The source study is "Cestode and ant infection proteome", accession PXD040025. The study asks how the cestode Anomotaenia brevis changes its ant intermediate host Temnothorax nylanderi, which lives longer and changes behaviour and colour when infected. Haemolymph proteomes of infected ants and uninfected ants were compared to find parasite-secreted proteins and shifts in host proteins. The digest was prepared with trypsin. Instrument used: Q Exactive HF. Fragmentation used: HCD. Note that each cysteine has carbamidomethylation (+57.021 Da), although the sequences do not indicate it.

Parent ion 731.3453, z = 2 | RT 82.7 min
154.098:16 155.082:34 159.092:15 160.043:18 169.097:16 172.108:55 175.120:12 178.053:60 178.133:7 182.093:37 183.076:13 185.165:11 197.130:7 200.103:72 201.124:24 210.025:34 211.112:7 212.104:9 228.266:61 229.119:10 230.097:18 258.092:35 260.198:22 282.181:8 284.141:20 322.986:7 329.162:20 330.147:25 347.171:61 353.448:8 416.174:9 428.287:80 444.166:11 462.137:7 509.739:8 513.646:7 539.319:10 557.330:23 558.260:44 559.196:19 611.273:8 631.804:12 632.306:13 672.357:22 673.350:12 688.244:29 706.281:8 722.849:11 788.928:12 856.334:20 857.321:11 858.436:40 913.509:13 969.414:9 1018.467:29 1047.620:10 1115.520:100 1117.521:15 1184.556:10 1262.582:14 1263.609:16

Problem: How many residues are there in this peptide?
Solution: Length: 12 residues.

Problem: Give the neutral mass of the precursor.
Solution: Taking the proton mass 1.00728 off the m/z and then multiplying by 2 gives 1460.676 Da.

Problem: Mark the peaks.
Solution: 1115.520 y(9), 428.287 y(4), 200.103 b(2), 347.171 b(3), 172.108 a(2), 558.260 y(9)^2, 858.436 y(7), 182.093 b(2)-18, 258.092 int. PC, 688.244 int. PCWDE, 1018.467 y(8), 330.147 b(3)-17, 557.330 y(5), 672.357 y(6), 260.198 y(2), 329.162 b(3)-18, 559.196 int. PCWD, 230.097 int. PC-28, 169.097 int. PA, 159.092 W immonium, 1262.582 y(10), 632.306 y(10)^2 13C, 183.076 b(2)-17, 631.804 y(10)^2, 539.319 y(5)-18, 282.181 int. PAI, 509.739 y(8)^2

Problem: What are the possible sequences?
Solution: QAFPCWDEPAIK
Match confidence: 99%

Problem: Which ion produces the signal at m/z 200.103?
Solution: m/z 200.103, ion b(2), the first 2 residues (QA), charge 1+.

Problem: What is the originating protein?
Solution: Aminopeptidase (LOC112458550, A0A6J1Q8I9, Temnothorax curvispinosus), residues 187 to 198 (not unique: other genes encoding it, 1).